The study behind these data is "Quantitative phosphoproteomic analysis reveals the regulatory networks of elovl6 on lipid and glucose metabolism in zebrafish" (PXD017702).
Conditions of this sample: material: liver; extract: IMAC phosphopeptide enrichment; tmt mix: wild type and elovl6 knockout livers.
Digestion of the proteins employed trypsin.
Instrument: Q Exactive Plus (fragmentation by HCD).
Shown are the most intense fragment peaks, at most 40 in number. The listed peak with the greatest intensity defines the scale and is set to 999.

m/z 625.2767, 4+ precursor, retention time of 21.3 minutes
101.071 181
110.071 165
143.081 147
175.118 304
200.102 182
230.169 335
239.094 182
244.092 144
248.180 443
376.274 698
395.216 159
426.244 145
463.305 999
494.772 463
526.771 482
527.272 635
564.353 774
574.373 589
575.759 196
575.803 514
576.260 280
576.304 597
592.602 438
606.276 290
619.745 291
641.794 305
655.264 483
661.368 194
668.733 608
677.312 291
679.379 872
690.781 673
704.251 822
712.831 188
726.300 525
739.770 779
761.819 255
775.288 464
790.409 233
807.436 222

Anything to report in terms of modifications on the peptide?
Yes. Present: a TMT 6/10/11-plex tag on the N-terminus, phosphorylation on S4, phosphorylation on S6 and a TMT 6/10/11-plex tag on K19.

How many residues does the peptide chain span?
Its length is 19 residues.

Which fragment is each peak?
{"101.071": "Q immonium", "143.081": "internal AA", "200.102": "internal AQ", "230.169": "intact tag", "244.092": "internal QD", "376.274": "y1", "395.216": "y5-H2O++", "463.305": "y2", "564.353": "y3", "619.745": "b9-H3PO4++", "655.264": "b10-H3PO4++", "661.368": "y4-H2O", "668.733": "b9++", "679.379": "y4", "690.781": "b11-H3PO4++", "704.251": "b10++", "726.300": "b12-H3PO4++", "739.770": "b11++", "761.819": "b13-H3PO4++", "775.288": "b12++", "790.409": "y5-NH3", "807.436": "y5"}

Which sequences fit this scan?
[TMT6plex]-RDES[Phospho]GS[Phospho]EGEAAAAAQDTSK[TMT6plex]
Confidence: almost certain

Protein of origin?
H/ACA ribonucleoprotein complex subunit DKC1 (dkc1, F1Q749), residues 431 to 449.